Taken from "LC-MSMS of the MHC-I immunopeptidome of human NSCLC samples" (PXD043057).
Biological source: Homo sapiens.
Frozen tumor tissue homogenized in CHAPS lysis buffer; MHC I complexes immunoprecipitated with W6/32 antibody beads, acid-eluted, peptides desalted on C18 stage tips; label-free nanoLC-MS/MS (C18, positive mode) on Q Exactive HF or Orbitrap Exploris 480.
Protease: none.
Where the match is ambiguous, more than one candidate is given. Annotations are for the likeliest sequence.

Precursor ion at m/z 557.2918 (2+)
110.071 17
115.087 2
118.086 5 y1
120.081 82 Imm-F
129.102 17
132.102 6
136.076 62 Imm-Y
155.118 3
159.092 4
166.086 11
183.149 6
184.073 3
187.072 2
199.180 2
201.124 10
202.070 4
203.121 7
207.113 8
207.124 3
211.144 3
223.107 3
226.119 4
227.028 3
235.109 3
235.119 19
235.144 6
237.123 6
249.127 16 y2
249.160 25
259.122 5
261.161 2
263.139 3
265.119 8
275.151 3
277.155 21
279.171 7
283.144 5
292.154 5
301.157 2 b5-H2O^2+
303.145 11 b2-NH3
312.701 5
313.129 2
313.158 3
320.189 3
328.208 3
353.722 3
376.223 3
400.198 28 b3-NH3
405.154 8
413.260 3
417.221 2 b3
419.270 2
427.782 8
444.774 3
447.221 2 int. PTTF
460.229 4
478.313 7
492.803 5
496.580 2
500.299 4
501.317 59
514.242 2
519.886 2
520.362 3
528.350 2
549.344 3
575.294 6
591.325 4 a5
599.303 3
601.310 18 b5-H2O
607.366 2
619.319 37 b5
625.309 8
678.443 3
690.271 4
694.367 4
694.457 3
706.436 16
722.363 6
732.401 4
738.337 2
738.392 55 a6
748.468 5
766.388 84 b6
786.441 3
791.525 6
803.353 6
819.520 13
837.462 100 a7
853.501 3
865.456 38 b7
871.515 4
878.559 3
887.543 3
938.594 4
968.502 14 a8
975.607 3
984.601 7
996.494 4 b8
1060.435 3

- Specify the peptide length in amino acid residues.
  9 residues long.

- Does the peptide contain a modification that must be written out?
  No modifications to list.

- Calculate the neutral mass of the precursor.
  Mass (neutral) 1112.569 Da, computed as (m/z − 1.00728) × 2.

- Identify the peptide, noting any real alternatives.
  RYPTTFVMV [0.99]